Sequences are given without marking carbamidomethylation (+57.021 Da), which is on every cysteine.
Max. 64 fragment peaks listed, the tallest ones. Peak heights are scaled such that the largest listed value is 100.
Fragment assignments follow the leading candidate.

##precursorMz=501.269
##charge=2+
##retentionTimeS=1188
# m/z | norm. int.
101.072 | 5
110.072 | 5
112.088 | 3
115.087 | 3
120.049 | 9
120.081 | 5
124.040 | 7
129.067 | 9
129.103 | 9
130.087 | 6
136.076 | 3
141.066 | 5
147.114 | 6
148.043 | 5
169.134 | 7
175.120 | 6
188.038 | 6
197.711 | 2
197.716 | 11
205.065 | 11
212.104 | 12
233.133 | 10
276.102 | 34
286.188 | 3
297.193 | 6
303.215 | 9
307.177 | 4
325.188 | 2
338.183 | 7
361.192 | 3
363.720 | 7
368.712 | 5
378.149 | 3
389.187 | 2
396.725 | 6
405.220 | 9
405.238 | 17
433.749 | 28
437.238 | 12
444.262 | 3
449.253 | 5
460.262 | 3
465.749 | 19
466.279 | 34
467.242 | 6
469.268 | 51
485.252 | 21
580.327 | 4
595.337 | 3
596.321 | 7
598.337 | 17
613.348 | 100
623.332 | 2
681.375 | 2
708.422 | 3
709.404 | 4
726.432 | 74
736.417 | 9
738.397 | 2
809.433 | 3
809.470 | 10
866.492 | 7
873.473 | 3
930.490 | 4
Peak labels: 101.07 a2, 112.09 imm(R-NH3), 120.08 imm(F), 129.07 b2, 129.10 y1-H2O, 130.09 y1-NH3, 136.08 imm(Y), 147.11 y1, 205.07 internal GM[Oxidation], 212.10 b3-CH4SO, 276.10 b3, 286.19 y2-NH3, 303.22 y2, 307.18 y4^2+, 325.19 b4-CH4SO, 361.19 a4, 363.72 y5^2+, 389.19 b4, 405.24 y6-CH4SO^2+, 433.75 y7-CH4SO^2+, 437.24 y6^2+, 449.25 y3-NH3, 465.75 y7^2+, 466.28 y3, 467.24 internal FYR, 469.27 p-CH4SO^2+, 580.33 internal IFYR, 595.34 y4-H2O, 596.32 y4-NH3, 613.35 y4, 709.40 y5-NH3, 726.43 y5, 809.47 y6-CH4SO, 866.49 y7-CH4SO, 873.47 y6, 930.49 y7
Possible identities:
- AGM[Oxidation]IFYRK: 99%
Intensity explained: 75%
Bonds covered: 7 of 7
Neutral mass: 1000.523 Da

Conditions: The biological source of the sample is Homo sapiens. Conditions of this sample: strain: HEK293; material: cells; fraction: 13. Protein digestion was performed with trypsin. Fragmentation = HCD.